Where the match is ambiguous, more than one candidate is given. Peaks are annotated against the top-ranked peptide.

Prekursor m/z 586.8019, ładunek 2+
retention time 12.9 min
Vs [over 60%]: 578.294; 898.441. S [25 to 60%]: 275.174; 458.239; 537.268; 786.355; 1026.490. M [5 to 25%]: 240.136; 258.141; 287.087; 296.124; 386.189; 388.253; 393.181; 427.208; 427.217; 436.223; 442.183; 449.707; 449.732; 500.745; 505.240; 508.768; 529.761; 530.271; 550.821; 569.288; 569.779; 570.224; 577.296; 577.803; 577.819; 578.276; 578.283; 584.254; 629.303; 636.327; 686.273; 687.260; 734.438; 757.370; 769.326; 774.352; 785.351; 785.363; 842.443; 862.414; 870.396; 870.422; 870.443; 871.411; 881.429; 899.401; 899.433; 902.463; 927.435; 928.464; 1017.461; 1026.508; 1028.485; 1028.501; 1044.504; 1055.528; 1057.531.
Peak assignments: 275.174 [y2 +QK] | 388.253 [y3 +L] | 902.463 [y7] | 508.768 [y8(2+) +N] | 537.268 [y9(2+) +G] | 785.351 [b7] | 393.181 [b7(2+)] | 898.441 [b8 +L] | 1026.490 [b9 +Q] | 258.141 [y2-NH3] | 1055.528 [y9-H2O] | 505.240 [b9-NH3(2+)] | 870.443 [a8] | 577.803 [precursor-H2O(2+)] | 578.294 [precursor-NH3(2+)]
Assignment: VGNDRNELQK
Match probability: 98%
Other possibilities: none close
Calculated mass: 1171.5945 Da | Precursor error: -4.5 ppm | Intensity explained: 38% | Source protein: Uncharacterized protein (NEF87_004556, A0ABY6I0C3) | Residues: 392-401 | Measured neutral mass: 1171.589 Da | Stretches of unproven order: D4-E7

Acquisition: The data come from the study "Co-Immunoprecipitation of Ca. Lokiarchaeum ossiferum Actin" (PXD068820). The sample comes from Candidatus Lokiarchaeum ossiferum. Sample conditions: material: formaldehyde-crosslinked cell lysate; treatment: IgG beads (control); extract: immunoprecipitation, on-bead digest. Digest: trypsin. Mass spectrometer: timsTOF HT.